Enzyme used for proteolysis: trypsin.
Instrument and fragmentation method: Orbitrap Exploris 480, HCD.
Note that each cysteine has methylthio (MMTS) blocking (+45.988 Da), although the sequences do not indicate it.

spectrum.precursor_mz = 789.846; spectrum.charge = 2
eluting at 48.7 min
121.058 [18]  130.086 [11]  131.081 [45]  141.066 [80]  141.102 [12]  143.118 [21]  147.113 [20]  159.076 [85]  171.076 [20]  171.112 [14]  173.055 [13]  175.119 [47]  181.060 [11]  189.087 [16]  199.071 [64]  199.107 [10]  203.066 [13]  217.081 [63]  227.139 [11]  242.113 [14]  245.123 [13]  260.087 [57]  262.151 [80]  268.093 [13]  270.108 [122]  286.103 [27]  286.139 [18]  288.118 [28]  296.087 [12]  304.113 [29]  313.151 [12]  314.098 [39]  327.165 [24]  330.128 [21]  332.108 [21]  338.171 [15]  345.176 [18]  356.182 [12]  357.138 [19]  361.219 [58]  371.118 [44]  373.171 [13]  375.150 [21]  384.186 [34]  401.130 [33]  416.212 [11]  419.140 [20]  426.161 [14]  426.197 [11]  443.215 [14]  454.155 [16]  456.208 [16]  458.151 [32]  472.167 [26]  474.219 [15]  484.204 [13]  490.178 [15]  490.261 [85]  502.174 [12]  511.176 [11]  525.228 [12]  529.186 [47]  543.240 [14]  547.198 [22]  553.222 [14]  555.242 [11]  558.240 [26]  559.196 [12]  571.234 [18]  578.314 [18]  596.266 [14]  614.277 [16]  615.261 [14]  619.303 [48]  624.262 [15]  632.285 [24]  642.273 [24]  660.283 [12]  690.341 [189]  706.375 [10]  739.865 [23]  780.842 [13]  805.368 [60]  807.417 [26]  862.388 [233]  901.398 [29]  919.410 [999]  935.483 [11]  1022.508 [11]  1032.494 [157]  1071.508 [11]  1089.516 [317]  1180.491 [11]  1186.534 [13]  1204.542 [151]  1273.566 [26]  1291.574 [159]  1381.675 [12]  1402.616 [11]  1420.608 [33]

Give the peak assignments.
131.081 (a2) | 141.066 (b2-H2O) | 143.118 (internal GL-CO) | 159.076 (b2) | 171.112 (internal GL) | 173.055 (internal DG) | 175.119 (y1) | 189.087 (internal SE-CO) | 199.071 (internal SE-H2O) | 203.066 (internal SD) | 217.081 (internal SE) | 245.123 (y2-NH3) | 260.087 (internal SDG) | 262.151 (y2) | 270.108 (b3-H2O) | 286.103 (internal SES-H2O) | 286.139 (internal DGL) | 288.118 (b3) | 304.113 (internal SES) | 314.098 (internal ESD-H2O) | 330.128 (internal AEE) | 332.108 (internal ESD) | 357.138 (b4-H2O) | 361.219 (y3) | 373.171 (internal SDGL) | 375.150 (b4) | 419.140 (internal SESD) | 472.167 (b5-H2O) | 490.178 (b5) | 490.261 (y4) | 529.186 (b6-H2O) | 547.198 (b6) | 619.303 (y5) | 632.285 (a7) | 642.273 (b7-H2O) | 660.283 (b7) | 690.341 (y6) | 780.842 (prec-H2O 2+) | 805.368 (y7) | 862.388 (y8) | 901.398 (y9-H2O) | 919.410 (y9) | 1032.494 (y10) | 1071.508 (y11-H2O) | 1089.516 (y11) | 1186.534 (y12-H2O) | 1204.542 (y12) | 1273.566 (y13-H2O) | 1291.574 (y13) | 1402.616 (y14-H2O) | 1420.608 (y14)

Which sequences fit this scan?
  ASESDGLGGDAEEVSR | 99%

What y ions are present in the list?
y1, y2, y3, y4, y5, y6, y7, y8, y9, y10, y11, y12, y13 and y14.

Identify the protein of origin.
Uncharacterized protein (Mp_1g18660, A0AAF6ARM6), residues 68 to 83 (other genes whose proteins hold it: 1).